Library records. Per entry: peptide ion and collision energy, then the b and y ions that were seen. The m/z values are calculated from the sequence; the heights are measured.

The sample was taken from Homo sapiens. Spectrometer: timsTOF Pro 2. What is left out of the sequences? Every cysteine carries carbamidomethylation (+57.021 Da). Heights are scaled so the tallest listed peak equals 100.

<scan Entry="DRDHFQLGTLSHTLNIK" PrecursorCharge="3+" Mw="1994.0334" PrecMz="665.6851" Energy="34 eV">
<MZ>387.162 400.178 456.720 485.230 513.801 535.754 588.372 671.290 704.342 725.430 799.348 804.946 812.462 912.432 925.547 1026.594 1070.501 1083.616 1183.585 1196.700</MZ>
<int>57 99 100 50 65 54 30 20 5 65 31 84 52 36 13 41 21 22 28 29</int>
<ion>"b3" "b6(2+)" "b7(2+)" "b8(2+)" "y9(2+)" "b9(2+)" "y5" "b5" "b12(2+)" "y6" "b6" "y14(2+)" "y7" "b7" "y8" "y9" "b9" "y10" "b10" "y11"</ion>
</scan>

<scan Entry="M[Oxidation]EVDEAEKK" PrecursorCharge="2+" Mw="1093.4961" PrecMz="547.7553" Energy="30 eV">
<MZ>604.330 620.223 719.357 818.425 947.468 948.398</MZ>
<int>97 100 56 68 51 62</int>
<ion>"y5" "b5" "y6" "y7" "y8" "b8"</ion>
</scan>

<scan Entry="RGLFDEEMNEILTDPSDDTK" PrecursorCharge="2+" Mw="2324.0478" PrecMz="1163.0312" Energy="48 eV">
<MZ>662.299 718.352 777.326 878.374 1104.542 1663.763</MZ>
<int>94 74 72 89 100 63</int>
<ion>"y6" "b6" "y7" "y8" "y10" "b14"</ion>
</scan>

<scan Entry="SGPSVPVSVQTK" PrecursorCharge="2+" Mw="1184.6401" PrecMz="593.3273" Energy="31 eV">
<MZ>428.214 562.320 758.441 857.509 944.541</MZ>
<int>44 44 100 30 27</int>
<ion>"b5" "y5" "y7" "y8" "y9"</ion>
</scan>

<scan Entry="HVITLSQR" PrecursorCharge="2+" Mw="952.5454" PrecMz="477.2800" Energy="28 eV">
<MZ>237.135 303.178 604.341 717.425 816.494</MZ>
<int>30 22 29 100 38</int>
<ion>"b2" "y2" "y5" "y6" "y7"</ion>
</scan>

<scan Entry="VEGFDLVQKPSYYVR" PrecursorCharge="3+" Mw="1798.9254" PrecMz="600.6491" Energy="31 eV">
<MZ>229.118 286.140 520.780 548.235 570.314 600.314 626.856 661.319 684.370 687.346 757.904 784.399 786.414 850.936 912.494 1040.552 1139.621 1252.705 1367.732</MZ>
<int>52 43 34 100 54 23 36 67 52 49 61 88 69 77 41 44 55 25 53</int>
<ion>"b2" "b3" "y8(2+)" "b5" "y9(2+)" "y4" "y10(2+)" "b6" "y11(2+)" "y5" "y12(2+)" "y6" "y13(2+)" "y14(2+)" "y7" "y8" "y9" "y10" "y11"</ion>
</scan>

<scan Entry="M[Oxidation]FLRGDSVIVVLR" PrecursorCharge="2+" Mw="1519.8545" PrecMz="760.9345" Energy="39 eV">
<MZ>387.271 564.296 785.524 823.377 900.551 957.573 1035.529 1134.598 1233.666</MZ>
<int>87 100 57 23 68 97 58 64 77</int>
<ion>"y3" "b4" "y7" "b7" "y8" "y9" "b9" "b10" "b11"</ion>
</scan>

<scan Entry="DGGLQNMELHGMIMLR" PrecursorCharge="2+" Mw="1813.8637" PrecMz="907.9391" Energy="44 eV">
<MZ>343.161 471.220 585.263 720.390 857.448 970.532 1095.489 1099.575 1152.510 1230.616</MZ>
<int>66 65 100 47 49 49 80 96 31 23</int>
<ion>"b4" "b5" "b6" "y6" "y7" "y8" "b10" "y9" "b11" "y10"</ion>
</scan>

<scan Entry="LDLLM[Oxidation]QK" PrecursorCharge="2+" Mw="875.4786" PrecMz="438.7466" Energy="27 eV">
<MZ>342.202 422.207 535.291 648.375 730.380 763.402</MZ>
<int>35 66 77 42 27 100</int>
<ion>"b3" "y3" "y4" "y5" "b6" "y6"</ion>
</scan>

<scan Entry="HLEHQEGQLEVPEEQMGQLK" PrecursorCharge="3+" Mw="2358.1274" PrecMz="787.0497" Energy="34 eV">
<MZ>445.277 480.220 481.734 530.261 536.762 576.317 579.795 601.283 644.316 650.818 700.858 704.376 763.865 774.353 828.387 833.419 959.433 986.447 1050.476 1059.514 1072.517 1107.018 1158.582 1201.560 1287.625 1300.628</MZ>
<int>41 43 23 48 32 8 47 68 36 100 35 16 37 26 28 7 23 15 32 36 34 18 7 22 23 23</int>
<ion>"y4" "b8(2+)" "y8(2+)" "y9(2+)" "b9(2+)" "y5" "y10(2+)" "b10(2+)" "y11(2+)" "b11(2+)" "y12(2+)" "y6" "b13(2+)" "b6" "b14(2+)" "y7" "b8" "b17(2+)" "b18(2+)" "y9" "b9" "b19(2+)" "y10" "b10" "y11" "b11"</ion>
</scan>

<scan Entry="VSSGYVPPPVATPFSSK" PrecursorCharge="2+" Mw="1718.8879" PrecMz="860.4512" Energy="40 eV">
<MZ>331.161 494.225 565.298 593.293 666.346 690.346 737.383 933.504 1030.557 1127.609 1155.604 1226.678</MZ>
<int>15 56 69 58 9 26 18 5 28 100 23 14</int>
<ion>"b4" "b5" "y5" "b6" "y6" "b7" "y7" "y9" "y10" "y11" "b12" "y12"</ion>
</scan>

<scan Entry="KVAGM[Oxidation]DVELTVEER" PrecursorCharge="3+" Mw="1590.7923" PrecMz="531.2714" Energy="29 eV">
<MZ>433.204 530.771 532.273 618.292 633.320 647.303 717.360 746.404 846.403 875.447 959.487 1060.534</MZ>
<int>100 21 25 60 38 41 42 38 27 38 21 62</int>
<ion>"y3" "b10(2+)" "y4" "b6" "y5" "y11(2+)" "b7" "y6" "b8" "y7" "b9" "b10"</ion>
</scan>